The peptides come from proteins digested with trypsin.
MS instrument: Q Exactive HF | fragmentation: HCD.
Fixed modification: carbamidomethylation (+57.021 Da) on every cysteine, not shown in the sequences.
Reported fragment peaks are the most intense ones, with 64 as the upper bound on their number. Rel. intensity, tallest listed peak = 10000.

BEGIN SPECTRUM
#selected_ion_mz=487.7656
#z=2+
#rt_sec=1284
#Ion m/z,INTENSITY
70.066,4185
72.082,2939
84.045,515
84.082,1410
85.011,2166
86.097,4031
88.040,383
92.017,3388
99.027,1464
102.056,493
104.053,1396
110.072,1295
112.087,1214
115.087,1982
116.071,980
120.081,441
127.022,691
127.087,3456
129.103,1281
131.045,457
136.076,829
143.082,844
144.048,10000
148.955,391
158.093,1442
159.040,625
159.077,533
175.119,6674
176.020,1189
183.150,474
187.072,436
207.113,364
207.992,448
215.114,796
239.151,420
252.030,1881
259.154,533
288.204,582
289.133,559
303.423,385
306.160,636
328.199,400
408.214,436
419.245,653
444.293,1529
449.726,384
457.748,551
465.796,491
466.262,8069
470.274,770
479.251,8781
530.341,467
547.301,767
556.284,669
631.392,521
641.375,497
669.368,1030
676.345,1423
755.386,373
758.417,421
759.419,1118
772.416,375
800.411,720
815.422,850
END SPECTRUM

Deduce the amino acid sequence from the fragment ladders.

A precursor at m/z 487.7656 with charge 2+ means a neutral mass of 973.517 Da.

y series | from C-terminus | start H2O + H+ (19.018):
y1 175.119: +156.101 = R
y2 306.160: +131.041 = M
y3 419.245: +113.085 = L/I
y4 547.301: +128.056 = Q
y5 676.345: +129.044 = E
Delta mass, final y ion to intact peptide (MH+): 298.18 = an unassigned stretch

Reading from the N-terminal end, the b series starts at a proton (1.007):
b? 143.082: +142.075 = possibly A + A
b? 556.284: +413.202 = an unassigned stretch
b? 669.368: +113.084 = L/I
b? 800.411: +131.043 = M
From the last b ion to the whole peptide (MH+ - H2O): 156.10 = R

Joining the ladders at b 143.082 and y 676.345: 156.10 = R

The steps fix {142.075}REQLMR, where a mass stands for residues that they leave open. Leu and Ile weigh the same, so both are written L.

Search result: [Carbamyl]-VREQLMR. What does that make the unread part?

[Carbamyl]-V weighs 142.074, for the gap of 142.075.
Whole peptide: calculated 973.513 Da, measured 973.517.

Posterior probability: 0.85
Assigned peaks:
| m/z | ion |
|---|---|
| 479.251 | prec-17^2 |
| 175.119 | y1 |
| 86.097 | imm(L/I) |
| 72.082 | imm(V) |
| 115.087 | a1 |
| 158.093 | y1-17 |
| 676.345 | y5 |
| 104.053 | imm(M) |
| 112.087 | imm(R-17) |
| 669.368 | b5 |
| 815.422 | y6-17 |
| 143.082 | b1 |
| 547.301 | y4 |
| 800.411 | b6 |
| 556.284 | b4 |
| 419.245 | y3 |
| 306.160 | y2 |
| 289.133 | y2-17 |
| 84.045 | imm(E-18) |
| 641.375 | a5 |
| 102.056 | imm(E) |
| 408.214 | y6-17^2 |
| 772.416 | a6 |